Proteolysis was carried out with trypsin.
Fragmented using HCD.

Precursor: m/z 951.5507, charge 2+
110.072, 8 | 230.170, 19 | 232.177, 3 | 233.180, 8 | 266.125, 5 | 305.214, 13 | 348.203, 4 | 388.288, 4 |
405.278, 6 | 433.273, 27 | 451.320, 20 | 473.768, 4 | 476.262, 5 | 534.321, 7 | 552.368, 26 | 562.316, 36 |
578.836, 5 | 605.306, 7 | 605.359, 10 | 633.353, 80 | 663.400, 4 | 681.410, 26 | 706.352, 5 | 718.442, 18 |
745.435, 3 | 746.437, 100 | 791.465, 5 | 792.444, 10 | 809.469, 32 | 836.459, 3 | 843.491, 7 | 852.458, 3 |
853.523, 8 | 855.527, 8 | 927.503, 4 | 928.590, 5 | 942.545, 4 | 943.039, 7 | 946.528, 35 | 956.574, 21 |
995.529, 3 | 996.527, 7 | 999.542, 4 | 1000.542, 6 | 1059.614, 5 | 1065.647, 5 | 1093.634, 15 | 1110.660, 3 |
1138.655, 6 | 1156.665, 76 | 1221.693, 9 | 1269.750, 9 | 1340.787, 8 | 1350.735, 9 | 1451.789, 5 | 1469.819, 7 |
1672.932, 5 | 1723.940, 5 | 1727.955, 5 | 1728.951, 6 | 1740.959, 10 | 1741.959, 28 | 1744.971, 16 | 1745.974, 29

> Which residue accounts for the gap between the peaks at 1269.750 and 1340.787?
Observed difference: 71.037. Matching residue: alanine (A). Residue mass: 71.037.

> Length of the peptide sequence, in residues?
11 residues.

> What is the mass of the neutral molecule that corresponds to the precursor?
Subtract 1.00728 from the m/z and multiply the result by 2: 1901.087 Da.

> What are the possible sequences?
- (tmtpro)-QEALPLHQETK(tmtpro)	confident, 99%

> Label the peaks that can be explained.
110.072,imm H
266.125,internal HQ
305.214,tag ion
348.203,internal PLH
405.278,a1
433.273,b1
451.320,y1
473.768,y5^2+
476.262,internal PLHQ
534.321,a2
552.368,y2
562.316,b2
578.836,y7^2+
605.306,internal PLHQE
605.359,a3
633.353,b3
663.400,y3-H2O
681.410,y3
706.352,internal PLHQET
718.442,a4
746.437,b4
791.465,y4-H2O
792.444,y4-NH3
809.469,y4
843.491,b5
942.545,parent-H2O^2+
943.039,parent-NH3^2+
946.528,y5
956.574,b6
1059.614,y6
1093.634,b7
1138.655,y7-H2O
1156.665,y7
1221.693,b8
1269.750,y8
1340.787,y9
1350.735,b9
1451.789,b10
1469.819,y10

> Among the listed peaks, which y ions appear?
y1, y2, y3, y4, y5, y6, y7, y8, y9 and y10.

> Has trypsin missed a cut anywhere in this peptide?
None.

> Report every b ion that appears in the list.
b1, b2, b3, b4, b5, b6, b7, b8, b9 and b10.